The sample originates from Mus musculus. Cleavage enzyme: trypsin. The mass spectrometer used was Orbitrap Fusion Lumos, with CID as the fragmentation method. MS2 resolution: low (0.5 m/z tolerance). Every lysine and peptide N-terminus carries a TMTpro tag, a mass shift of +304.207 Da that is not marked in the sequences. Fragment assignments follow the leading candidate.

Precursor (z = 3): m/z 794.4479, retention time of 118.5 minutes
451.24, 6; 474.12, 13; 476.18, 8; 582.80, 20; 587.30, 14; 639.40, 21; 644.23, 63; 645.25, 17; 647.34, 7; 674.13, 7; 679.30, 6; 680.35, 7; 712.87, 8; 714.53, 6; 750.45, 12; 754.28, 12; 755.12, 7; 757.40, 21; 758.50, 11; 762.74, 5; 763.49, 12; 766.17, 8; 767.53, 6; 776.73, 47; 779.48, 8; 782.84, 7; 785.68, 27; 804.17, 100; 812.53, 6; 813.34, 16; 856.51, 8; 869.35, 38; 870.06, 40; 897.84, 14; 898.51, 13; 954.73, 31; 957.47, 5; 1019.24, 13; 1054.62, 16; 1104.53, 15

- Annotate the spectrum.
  [(474.12, "y4"), (587.30, "y5 +I"), (644.23, "y6 +G"), (757.40, "y7 +L"), (856.51, "y8 +V"), (957.47, "y9 +T"), (1104.53, "y10 +F"), (582.80, "b8 2+"), (639.40, "b9 2+ +I"), (712.87, "b10 2+ +F"), (763.49, "b11 2+ +T"), (813.34, "b12 2+ +V"), (869.35, "b13 2+ +L"), (897.84, "b14 2+ +G"), (954.73, "b15 2+ +I"), (1019.24, "b16 2+ +E"), (1054.62, "b17 2+ +A"), (714.53, "y13-H2O 2+"), (804.17, "b12-H2O 2+"), (680.35, "a4"), (645.25, "y6 isotope"), (758.50, "y7 isotope")]

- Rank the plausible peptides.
  TTSNDIVEIFTVLGIEAVR - very strong, 99%

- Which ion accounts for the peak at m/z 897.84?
  m/z: 897.84 | Ion: b14 2+ | Description: the first 14 residues (TTSNDIVEIFTVLG), charge 2+